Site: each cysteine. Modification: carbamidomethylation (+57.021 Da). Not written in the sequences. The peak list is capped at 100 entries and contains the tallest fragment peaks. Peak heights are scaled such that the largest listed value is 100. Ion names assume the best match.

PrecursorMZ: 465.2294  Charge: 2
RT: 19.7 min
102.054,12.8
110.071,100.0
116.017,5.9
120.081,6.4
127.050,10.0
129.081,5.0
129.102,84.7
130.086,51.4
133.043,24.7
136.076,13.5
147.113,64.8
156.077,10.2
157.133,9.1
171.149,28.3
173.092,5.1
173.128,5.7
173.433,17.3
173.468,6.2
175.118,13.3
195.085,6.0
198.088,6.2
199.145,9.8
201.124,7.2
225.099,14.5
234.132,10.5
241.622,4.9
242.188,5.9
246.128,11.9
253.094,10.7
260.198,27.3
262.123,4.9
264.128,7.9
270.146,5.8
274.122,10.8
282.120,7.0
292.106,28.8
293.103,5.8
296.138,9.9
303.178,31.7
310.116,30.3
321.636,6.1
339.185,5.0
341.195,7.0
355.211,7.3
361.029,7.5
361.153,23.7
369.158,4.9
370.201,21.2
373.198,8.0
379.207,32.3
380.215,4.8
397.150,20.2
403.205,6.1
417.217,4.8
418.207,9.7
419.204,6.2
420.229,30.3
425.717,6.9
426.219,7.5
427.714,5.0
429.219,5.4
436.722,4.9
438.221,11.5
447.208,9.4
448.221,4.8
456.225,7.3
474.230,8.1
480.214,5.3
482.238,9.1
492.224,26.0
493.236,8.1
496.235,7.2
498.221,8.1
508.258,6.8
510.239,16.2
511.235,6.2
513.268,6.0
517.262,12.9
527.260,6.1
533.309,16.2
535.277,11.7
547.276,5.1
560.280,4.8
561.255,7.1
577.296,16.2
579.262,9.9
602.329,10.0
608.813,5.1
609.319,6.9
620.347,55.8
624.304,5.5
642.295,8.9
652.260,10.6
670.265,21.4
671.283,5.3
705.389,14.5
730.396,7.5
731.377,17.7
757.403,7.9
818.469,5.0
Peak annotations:
imm H	110.071
y1-H2O	129.102
y1	147.113
y5	620.347
y1-NH3	130.086
y6²⁺	379.207
b3	310.116
y3	420.229
b3-H2O	292.106
y2	260.198
b5-H2O	492.224
imm C(cam)	133.043
internal SLC	361.153
b6	670.265
y6-H2O²⁺	370.201
b4	397.150
b5	510.239
y4	533.309
internal HS	225.099
internal LC-CO	246.128
internal LC	274.122
internal DH	253.094
b6-H2O	652.260
y5-H2O	602.329
a5	482.238
y6	757.403
precursor-H2O²⁺	456.225
internal SL	201.124
a3	282.120
y3-NH3	403.205
y2-H2O	242.188
internal SL-CO	173.128
y7-H2O²⁺	427.714
y7²⁺	436.722
Match: GDHSLCLK, 0.99
Monoisotopic mass: 928.4437 Da
Bonds covered: 7 of 7
Source protein: Phosphoribosylformylglycinamidine cyclo-ligase (purM, Q8REV3)
Protein positions: 332-339
Precursor neutral mass: 928.444 Da
Order not fixed by the main ion series: none

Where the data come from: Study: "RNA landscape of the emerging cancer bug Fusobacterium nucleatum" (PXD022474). The biological source of the sample is Fusobacterium nucleatum subsp. nucleatum ATCC 23726. Experimental condition: strain: ATCC 23726. enzyme=trypsin. The measurements used Orbitrap Fusion as the mass spectrometer and HCD for fragmentation.